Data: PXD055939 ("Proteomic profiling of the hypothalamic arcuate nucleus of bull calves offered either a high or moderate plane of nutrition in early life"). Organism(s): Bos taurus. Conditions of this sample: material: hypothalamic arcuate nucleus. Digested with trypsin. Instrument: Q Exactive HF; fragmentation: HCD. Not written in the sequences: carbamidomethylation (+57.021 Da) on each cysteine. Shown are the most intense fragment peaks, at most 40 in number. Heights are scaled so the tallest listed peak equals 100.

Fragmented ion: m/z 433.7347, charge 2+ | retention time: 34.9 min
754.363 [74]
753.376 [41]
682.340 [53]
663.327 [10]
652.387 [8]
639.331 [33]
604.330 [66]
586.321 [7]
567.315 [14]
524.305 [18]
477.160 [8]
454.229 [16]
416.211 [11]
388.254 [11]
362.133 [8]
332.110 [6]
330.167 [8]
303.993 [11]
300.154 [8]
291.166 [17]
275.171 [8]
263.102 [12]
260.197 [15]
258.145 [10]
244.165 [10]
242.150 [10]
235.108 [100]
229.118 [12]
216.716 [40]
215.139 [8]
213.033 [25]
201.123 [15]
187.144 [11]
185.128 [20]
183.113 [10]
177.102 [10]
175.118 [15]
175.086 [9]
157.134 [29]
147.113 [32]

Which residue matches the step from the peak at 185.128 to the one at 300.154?
The difference is 115.026, which corresponds to aspartate (D), residue mass 115.027.

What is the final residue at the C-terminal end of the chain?
K = lysine.

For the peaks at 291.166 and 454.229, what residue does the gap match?
Taking the difference yields 163.063, in agreement with tyrosine (Y), residue mass 163.063.

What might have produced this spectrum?
LADLYGSK
P(correct): 99%
Not ruled out: none in contention

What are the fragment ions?
y1 at 147.113, a2 at 157.134, b2 at 185.128, y3 at 291.166, b3 at 300.154, y4 at 454.229, y5 at 567.315, y6 at 682.340, y7 at 753.376

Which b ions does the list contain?
b2 and b3.

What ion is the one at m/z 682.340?
It is y6 at m/z 682.340: the last 6 residues (DLYGSK), charge 1+.

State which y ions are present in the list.
y1, y3, y4, y5, y6 and y7.